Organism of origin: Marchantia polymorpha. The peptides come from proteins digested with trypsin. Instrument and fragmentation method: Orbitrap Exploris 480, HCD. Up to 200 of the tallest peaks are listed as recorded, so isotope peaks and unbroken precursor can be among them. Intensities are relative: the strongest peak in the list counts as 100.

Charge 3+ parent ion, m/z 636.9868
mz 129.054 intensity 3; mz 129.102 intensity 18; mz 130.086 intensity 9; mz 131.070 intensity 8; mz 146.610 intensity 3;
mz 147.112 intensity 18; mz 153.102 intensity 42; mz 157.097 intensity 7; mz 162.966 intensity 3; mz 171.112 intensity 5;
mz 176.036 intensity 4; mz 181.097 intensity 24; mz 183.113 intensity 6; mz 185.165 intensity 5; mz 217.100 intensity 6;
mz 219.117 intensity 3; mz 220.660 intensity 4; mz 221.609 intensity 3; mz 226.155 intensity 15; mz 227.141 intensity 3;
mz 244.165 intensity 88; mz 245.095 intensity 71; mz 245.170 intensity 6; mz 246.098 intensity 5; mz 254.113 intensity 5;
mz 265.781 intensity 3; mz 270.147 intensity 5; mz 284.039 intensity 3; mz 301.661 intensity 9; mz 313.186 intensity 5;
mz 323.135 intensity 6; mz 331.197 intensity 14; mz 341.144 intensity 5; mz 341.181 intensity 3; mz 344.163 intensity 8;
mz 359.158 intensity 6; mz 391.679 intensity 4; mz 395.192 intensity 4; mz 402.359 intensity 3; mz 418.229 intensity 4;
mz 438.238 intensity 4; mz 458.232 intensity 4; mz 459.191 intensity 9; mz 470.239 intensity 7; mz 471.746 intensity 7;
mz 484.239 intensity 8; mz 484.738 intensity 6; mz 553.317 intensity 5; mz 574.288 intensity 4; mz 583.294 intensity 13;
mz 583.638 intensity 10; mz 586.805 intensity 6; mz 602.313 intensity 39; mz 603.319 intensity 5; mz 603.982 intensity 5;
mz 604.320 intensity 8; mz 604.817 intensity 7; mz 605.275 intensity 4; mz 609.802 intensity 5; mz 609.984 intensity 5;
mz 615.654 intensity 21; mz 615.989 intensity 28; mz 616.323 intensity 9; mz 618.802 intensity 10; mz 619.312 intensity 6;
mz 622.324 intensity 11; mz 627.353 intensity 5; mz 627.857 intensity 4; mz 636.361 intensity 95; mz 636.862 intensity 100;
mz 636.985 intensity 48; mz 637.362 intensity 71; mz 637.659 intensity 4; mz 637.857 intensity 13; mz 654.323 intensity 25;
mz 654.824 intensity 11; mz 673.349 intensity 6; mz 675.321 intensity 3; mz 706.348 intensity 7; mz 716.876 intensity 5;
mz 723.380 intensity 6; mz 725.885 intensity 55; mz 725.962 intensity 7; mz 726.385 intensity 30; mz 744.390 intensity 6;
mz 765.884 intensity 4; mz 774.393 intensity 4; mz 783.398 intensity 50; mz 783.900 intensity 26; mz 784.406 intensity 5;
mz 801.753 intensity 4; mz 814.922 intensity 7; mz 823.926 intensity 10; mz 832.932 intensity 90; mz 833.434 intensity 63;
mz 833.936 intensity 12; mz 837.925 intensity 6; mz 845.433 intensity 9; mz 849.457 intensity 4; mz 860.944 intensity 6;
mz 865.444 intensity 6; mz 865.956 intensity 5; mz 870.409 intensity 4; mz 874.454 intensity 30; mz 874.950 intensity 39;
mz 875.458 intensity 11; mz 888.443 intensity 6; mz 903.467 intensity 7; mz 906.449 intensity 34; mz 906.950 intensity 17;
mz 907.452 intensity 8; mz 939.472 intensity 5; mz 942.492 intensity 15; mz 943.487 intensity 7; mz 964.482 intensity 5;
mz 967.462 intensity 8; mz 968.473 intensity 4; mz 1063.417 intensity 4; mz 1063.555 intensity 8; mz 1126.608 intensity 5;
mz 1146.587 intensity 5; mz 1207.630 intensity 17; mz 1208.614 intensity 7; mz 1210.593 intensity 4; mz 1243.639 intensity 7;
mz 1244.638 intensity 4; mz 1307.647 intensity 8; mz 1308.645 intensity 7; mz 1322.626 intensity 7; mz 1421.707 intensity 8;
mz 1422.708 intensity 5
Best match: PM(ox)VDSRPPAPTAAPSSSPK
Reliability: very strong, 98%
Mods: oxidation on M2
Calculated mass: 1907.9411 Da
Mass error: -1.3 ppm
Explained intensity: 65%
Protein: Lipoyl-binding domain-containing protein (AXG93_2210s1080, A0A176VWN7)
Residues: 150-168
Order taken from the database: S5-R6, P7-A9, P14-S15
Assigned peaks:
ion	m/z
y17^2	832.932
y2	244.165
b2	245.095
y17^2 isotope	833.434
y15^2	725.885
y16^2	783.398
precursor^3	636.985
y18-CH4SO^2 isotope	874.950
y6	602.313
y18^2	906.449
y18-CH4SO^2	874.454
y15^2 isotope	726.385
precursor-CH4SO^3 isotope	615.989
y16^2 isotope	783.900
b13^2	654.323
b2-CH4SO	181.097
precursor-CH4SO^3	615.654
y1-H2O	129.102
y1	147.112
y18^2 isotope	906.950
y13	1207.630
y2-H2O	226.155
y10	942.492
y3	331.197
y17^2 2nd isotope	833.936
y18-CH4SO^2 2nd isotope	875.458
b13^2 isotope	654.824
y17-H2O^2	823.926
b12^2	618.802
y9	845.433
y6^2	301.661
b4	459.191
y1-NH3	130.086
precursor-CH4SO^3 2nd isotope	616.323
b3	344.163
b9	967.462
b13	1307.647
y13^2	604.320
y18^2 2nd isotope	907.452
b9^2	484.239
y10 isotope	943.487
b13-CH4SO	1243.639
y10^2	471.746
y3-H2O^2	157.097
b9-CH4SO	903.467
b13 isotope	1308.645
y13^2 isotope	604.817
y8	744.390
a2	217.100
b9^2 isotope	484.738
internal PSSS	359.158
y7	673.349
y2 isotope	245.170
b12-H2O^2	609.802
a9	939.472
y6 isotope	603.319
y15-H2O^2	716.876
b2 isotope	246.098
y3-H2O	313.186
y16^2 2nd isotope	784.406
b7-NH3^2	391.679
b4-CH4SO	395.192
b13-CH4SO isotope	1244.638
internal PAPTA	438.238
b9 isotope	968.473
internal VDSR	458.232
y16-H2O^2	774.393
y4	418.229
y2-NH3	227.141
internal APTA	341.181